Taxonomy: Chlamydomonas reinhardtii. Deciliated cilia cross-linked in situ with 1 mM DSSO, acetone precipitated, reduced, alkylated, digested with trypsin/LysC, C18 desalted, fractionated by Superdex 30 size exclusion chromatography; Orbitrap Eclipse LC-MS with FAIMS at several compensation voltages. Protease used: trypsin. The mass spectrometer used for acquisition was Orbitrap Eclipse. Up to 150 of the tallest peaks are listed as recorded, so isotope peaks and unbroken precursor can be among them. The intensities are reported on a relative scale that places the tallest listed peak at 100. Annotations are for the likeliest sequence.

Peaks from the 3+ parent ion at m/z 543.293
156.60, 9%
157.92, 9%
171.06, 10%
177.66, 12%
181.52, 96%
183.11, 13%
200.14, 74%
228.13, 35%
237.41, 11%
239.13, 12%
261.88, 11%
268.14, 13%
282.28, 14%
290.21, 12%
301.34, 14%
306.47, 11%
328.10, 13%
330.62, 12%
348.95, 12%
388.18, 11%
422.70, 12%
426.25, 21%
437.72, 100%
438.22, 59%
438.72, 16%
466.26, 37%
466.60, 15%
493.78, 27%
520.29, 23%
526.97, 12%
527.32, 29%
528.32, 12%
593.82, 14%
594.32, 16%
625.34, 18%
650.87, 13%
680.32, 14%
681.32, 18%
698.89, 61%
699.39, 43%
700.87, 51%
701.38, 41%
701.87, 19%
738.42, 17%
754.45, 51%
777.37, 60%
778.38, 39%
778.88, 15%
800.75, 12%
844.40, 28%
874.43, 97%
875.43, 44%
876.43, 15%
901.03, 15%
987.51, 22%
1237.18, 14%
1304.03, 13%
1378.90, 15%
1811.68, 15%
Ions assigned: 520.29 y4, 680.32 y5, 777.37 y6, 874.43 y7, 437.72 y7^2, 987.51 y8, 700.87 y12^2, 228.13 b2, 754.45 b7, 426.25 b8^2, 466.26 b9-NH3^2, 200.14 a2, 438.22 y7^2 M+1, 438.72 y7^2 M+2, 701.38 y12^2 M+1, 701.87 y12^2 M+2, 778.38 y6 M+1, 875.43 y7 M+1, 876.43 y7 M+2
Possible peptides:
1. NLADKVLPPC[+57.0215]ITMR [fairly confident]
Elemental formula: C70H122N20O20S2 | Monoisotopic mass: 1626.8586 Da | Matched intensity: 53% | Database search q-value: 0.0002 | Species: Chlamydomonas reinhardtii | Measured neutral mass: 1626.857 Da